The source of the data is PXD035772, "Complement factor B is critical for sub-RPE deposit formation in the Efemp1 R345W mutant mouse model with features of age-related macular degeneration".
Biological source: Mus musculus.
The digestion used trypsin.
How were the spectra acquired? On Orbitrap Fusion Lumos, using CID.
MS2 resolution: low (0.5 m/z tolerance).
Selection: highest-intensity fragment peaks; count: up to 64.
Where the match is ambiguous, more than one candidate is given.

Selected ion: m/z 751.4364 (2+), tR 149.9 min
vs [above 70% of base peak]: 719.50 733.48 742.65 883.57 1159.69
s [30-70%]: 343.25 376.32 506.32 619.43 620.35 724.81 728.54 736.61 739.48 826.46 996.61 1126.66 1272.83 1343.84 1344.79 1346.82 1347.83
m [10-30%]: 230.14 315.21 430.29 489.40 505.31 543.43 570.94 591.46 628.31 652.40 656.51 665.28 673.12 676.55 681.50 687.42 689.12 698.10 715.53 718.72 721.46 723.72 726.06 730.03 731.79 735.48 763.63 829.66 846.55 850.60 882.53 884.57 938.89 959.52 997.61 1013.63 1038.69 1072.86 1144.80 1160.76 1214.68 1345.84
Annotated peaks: 376.32 -> y(1) +K[TMT6plex], 505.31 -> y(2) +E, 652.40 -> y(3) +F, 739.48 -> y(4) +S, 826.46 -> y(5) +S, 883.57 -> y(6) +G, 996.61 -> y(7) +I, 1159.69 -> y(8) +Y, 343.25 -> b(1) +[TMT6plex]-I, 506.32 -> b(2) +Y, 619.43 -> b(3) +I, 676.55 -> b(4) +G, 763.63 -> b(5) +S, 850.60 -> b(6) +S, 997.61 -> b(7) +F, 1126.66 -> b(8) +E, 721.46 -> y(4)-H2O, 315.21 -> a(1), 591.46 -> a(3), 735.48 -> a(5), 742.65 -> precursor-H2O^2, 884.57 -> y(6)+i, 1160.76 -> y(8)+i
Interpretation: [TMT6plex]-IYIGSSFEK[TMT6plex]
Estimated confidence: 99%
PTMs: a TMT 6/10/11-plex tag on the N-terminus and a TMT 6/10/11-plex tag on K9 | Formula: C65[13C]8H114N12[15N]2O19 | Precursor error: -0.8 ppm | Matched intensity: 45% | Bonds covered: 8 of 8 | From protein: Carboxypeptidase B2 (Cpb2, Q9JHH6) | Position in protein: 146-154 | Taxon: Mus musculus | Precursor neutral mass: 1500.858 Da